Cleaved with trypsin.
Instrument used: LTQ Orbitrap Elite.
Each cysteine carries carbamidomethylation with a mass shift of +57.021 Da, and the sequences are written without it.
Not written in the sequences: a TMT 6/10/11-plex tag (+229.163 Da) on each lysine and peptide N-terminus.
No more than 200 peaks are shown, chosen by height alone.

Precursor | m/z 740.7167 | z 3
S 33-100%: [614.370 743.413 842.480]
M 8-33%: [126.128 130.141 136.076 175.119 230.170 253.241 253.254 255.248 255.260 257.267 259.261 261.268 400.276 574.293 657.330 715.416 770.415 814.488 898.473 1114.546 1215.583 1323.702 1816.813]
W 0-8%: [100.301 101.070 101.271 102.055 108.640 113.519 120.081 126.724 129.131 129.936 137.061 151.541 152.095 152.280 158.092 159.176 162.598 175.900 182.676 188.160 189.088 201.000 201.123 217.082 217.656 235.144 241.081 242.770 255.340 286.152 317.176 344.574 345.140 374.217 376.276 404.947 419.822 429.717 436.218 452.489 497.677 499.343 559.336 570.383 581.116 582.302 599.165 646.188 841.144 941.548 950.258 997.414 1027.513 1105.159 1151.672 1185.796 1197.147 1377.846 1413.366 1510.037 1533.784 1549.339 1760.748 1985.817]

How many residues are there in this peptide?
A total of 18 residues.

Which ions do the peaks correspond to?
- y1+, 175.119
- y3+, 374.217
- y5+, 574.293
- b2+, 400.276
- b3+, 499.343
- b4+, 614.370
- b5+, 743.413
- b6+, 842.480
- b7+, 941.548
- y1-NH3+, 158.092
- y2-NH3+, 286.152
- y6-CH4SO+, 657.330
- y7-CH4SO+, 770.415
- y8-CH4SO+, 898.473
- y9-CH4SO+, 1027.513
- y10-CH4SO+, 1114.546
- a5+, 715.416
- a6+, 814.488
- int SEQ, 345.140
- Q immonium, 101.070
- E immonium, 102.055
- whole tag, 230.170
- reporter, 126.128
- reporter, 129.131
- reporter, 130.141

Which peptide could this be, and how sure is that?
GLVDEVVTSEQIM[Oxidation]EAAQR 99%

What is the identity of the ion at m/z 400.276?
That's b2+ at m/z 400.276, in other words the first 2 residues (GL), charge 1+.